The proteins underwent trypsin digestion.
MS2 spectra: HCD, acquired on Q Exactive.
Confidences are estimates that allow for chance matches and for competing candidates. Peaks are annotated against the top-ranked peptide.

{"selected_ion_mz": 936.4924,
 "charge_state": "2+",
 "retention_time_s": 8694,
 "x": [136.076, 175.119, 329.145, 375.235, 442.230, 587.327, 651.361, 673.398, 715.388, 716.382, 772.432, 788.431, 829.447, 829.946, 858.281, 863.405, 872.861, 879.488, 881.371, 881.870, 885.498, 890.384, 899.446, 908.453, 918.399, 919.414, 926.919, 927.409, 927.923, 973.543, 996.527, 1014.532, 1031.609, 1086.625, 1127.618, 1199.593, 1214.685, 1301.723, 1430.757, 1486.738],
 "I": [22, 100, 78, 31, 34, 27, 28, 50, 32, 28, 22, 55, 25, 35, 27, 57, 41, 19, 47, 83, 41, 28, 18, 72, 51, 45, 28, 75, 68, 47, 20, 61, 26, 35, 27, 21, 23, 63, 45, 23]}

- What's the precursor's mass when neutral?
  A neutral mass of 1870.970 Da follows from (m/z − 1.00728) × 2.

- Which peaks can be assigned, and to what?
  y1 +R 175.119 | y3 +TV 375.235 | y6 +GQI 673.398 | y7 +D 788.431 | y8 +K[Carbamidomethyl] 973.543 | y9 +L 1086.625 | y10 +Q 1214.685 | y11 +S 1301.723 | y11++ 651.361 | y12 +E 1430.757 | y13++ +L 772.432 | y14++ +N 829.447 | b3 +DVN 329.145 | b4 +L 442.230 | b8 899.446 | b10 +K[Carbamidomethyl]D 1199.593 | y14++ 13C 829.946

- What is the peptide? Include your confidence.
    DVNLESQLK[Carbamidomethyl]DGQITVR, probability 90%